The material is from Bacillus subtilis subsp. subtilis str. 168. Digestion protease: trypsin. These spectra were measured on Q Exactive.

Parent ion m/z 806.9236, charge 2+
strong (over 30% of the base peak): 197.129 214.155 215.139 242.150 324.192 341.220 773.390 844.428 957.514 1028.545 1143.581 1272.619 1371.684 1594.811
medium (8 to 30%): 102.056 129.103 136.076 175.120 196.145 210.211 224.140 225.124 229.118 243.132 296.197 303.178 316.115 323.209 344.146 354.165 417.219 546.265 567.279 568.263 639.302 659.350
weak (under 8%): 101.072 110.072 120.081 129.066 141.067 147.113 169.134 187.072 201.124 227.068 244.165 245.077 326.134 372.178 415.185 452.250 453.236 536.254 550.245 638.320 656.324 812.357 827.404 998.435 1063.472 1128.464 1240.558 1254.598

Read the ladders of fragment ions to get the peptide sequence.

Precursor neutral mass is 1611.833 Da (m/z 806.9236, charge state 2+).

y-ion series, C-terminus onward, starting at 19.018 (water plus a proton):
y1 175.120: +156.102 = R
y 303.178: +128.058 = a gap that fits Q, or A + G (order open)
y 417.219: +114.041 = N
y 546.265: +129.046 = E
y 659.350: +113.085 = L/I
y 773.390: +114.040 = N
y 844.428: +71.038 = A
y 957.514: +113.086 = L/I
y 1028.545: +71.031 = A
y 1143.581: +115.036 = D
y 1272.619: +129.038 = E
y 1371.684: +99.065 = V
MH+ - last y ion: 241.16 = a gap that fits L/I + Q (order open)

Stepping through the b ions from the N-terminus, beginning from a proton (1.007):
b2 242.150: +241.143 = a gap that fits L/I + Q (order open)
b3 341.220: +99.070 = V
b 656.324: +315.104 = a gap that fits E + W (order open)

From these steps alone: (241.143 Da)VEDALANLEN(128.058 Da)R. Each L may be isoleucine.

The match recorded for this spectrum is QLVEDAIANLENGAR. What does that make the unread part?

241.143: QL, 241.143 by calculation
128.058: GA, 128.059 by calculation
Calculated mass 1611.822 Da; observed 1611.833 Da.

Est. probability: 90%
Assigned peaks: y(1) (175.120), y(3) (303.178), y(4) (417.219), y(5) (546.265), y(6) (659.350), y(7) (773.390), y(8) (844.428), y(9) (957.514), y(10) (1028.545), y(11) (1143.581), y(12) (1272.619), y(13) (1371.684), b(2) (242.150), b(3) (341.220), b(6) (656.324), y(8)-NH3 (827.404), y(12)-H2O (1254.598), b(2)-H2O (224.140), b(2)-NH3 (225.124), b(3)-H2O (323.209), b(3)-NH3 (324.192), b(4)-H2O (452.250), b(4)-NH3 (453.236), b(5)-H2O (567.279), b(5)-NH3 (568.263), b(6)-H2O (638.320), b(6)-NH3 (639.302), a(1) (101.072), a(2) (214.155), int(GA) (129.066), int(DA) (187.072), int(VE-CO) (201.124), int(LE-CO) (215.139), int(ED-H2O) (227.068), int(VE) (229.118), int(LE) (243.132), int(ED) (245.077), int(EDA) (316.115), int(VED-H2O) (326.134), int(VED) (344.146), int(VEDA) (415.185), immonium E (102.056)